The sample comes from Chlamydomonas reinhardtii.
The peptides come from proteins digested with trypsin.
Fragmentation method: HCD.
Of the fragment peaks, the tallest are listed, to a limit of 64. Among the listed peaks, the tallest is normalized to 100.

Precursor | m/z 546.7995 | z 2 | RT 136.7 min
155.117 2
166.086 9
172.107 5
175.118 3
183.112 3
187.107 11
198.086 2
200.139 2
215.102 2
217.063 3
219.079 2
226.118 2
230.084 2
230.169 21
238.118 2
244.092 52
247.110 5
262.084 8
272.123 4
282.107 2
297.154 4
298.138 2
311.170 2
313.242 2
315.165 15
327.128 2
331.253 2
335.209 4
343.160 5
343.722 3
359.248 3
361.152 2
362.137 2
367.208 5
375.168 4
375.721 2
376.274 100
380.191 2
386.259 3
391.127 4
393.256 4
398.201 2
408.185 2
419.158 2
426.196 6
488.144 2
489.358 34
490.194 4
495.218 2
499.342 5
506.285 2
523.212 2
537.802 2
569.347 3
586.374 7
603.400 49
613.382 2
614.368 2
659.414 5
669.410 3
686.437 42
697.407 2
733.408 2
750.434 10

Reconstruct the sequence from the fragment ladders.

A neutral mass of 1091.584 Da follows from the precursor at m/z 546.7995 with charge 2+.

y ions read from the C-terminal end; the starting point is water plus a proton (19.018):
y1 376.274: +357.256 = K(+229.16)
y2 489.358: +113.084 = L/I
y3 603.400: +114.042 = N
y4 750.434: +147.034 = M(+15.99)
From the final y ion to the full peptide (MH+): 342.16 = residues not identified by this step

For the b series, read from the N-terminus and start from a proton (1.007):
b(n) 244.092: +243.085 = a gap that could be D + Q, or E + N, or G + W
b(n) 343.160: +99.068 = V
b(n) 490.194: +147.034 = M(+15.99)
Between the last b ion and the whole peptide (MH+ - H2O): 584.39 = residues not identified by this step

So far the sequence reads <gap 243.085>VM(+15.99)NLK(+229.16), with masses in place of the unread parts. L stands for leucine or isoleucine, which have the same mass.

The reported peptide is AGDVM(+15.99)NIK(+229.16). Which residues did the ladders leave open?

243.085 = AGD (calculated 243.086)
Whole peptide: calculated 1091.585 Da, measured 1091.584.

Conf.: confident, 98%
Ions assigned:
376.274 y1
244.092 b3
603.400 y3
686.437 y4-CH4SO
489.358 y2
230.169 tag ion
315.165 a4
187.107 int DV-CO
750.434 y4
262.084 int M(+15.99)N
586.374 y3-NH3
426.196 b5-CH4SO
367.208 y4-NH3²⁺
343.160 b4
247.110 int VM(+15.99)
272.123 int GDV
490.194 b5
375.168 int M(+15.99)NI
359.248 y1-NH3
343.722 y4-CH4SO²⁺
361.152 int VM(+15.99)N
362.137 int DVM(+15.99)
419.158 int GDVM(+15.99)
375.721 y4²⁺
733.408 y4-NH3
215.102 int DV